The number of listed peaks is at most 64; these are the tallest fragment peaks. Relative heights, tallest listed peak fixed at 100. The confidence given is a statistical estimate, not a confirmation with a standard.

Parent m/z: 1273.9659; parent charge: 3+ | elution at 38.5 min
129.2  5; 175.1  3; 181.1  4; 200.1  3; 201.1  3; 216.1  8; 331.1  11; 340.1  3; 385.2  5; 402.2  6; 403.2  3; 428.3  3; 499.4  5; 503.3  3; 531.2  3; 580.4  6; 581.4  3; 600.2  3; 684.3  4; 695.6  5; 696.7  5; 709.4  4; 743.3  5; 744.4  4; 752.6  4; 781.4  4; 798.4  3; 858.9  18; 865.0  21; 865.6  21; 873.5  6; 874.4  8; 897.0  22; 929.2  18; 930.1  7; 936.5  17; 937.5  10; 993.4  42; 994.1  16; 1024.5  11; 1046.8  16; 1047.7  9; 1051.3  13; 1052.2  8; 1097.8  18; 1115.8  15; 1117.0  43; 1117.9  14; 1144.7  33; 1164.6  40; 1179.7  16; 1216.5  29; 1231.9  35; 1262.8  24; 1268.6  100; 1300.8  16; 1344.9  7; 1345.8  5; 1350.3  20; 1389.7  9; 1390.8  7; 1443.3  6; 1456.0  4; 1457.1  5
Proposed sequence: SQDAESYQNVVELKEDKKPQNPIQDNLENYRK [99%]
Formula: C163H259N47O59; Theoretical neutral mass: 3818.8711 Da; Precursor error: +1.2 ppm; Explained intensity: 31%; Bond coverage: 14 of 31; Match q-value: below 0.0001; Protein's organism: Mus musculus; Precursor neutral mass: 3818.876 Da
Explained peaks: 129.2 (y1-H2O), 216.1 (b2), 331.1 (b3), 385.2 (b4-NH3), 402.2 (b4), 531.2 (b5), 580.4 (y4), 581.4 (y4 isotope), 600.2 (b6-H2O), 695.6 (y11(2+)), 709.4 (y5), 752.6 (y12(2+)), 781.4 (b7), 865.0 (y14(2+)), 929.2 (y15(2+)), 936.5 (y7), 937.5 (y7 isotope), 993.4 (y16(2+)), 1046.8 (b18(2+)), 1051.3 (y8), 1052.2 (y8 isotope), 1216.5 (b21(2+)), 1389.7 (y11), 1390.8 (y11 isotope)

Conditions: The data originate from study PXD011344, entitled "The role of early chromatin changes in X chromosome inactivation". Taxonomy: Mus musculus. Experimental condition: strain: TX1072 female embryonic stem cell line or derived clone; material: embryonic stem cell nuclear extract; extract: anti-FLAG immunoprecipitation, on-bead digest. The proteins underwent trypsin digestion. Instrument: Orbitrap Fusion (fragmentation by HCD). Low-resolution MS/MS; allow 0.5 m/z on fragment masses.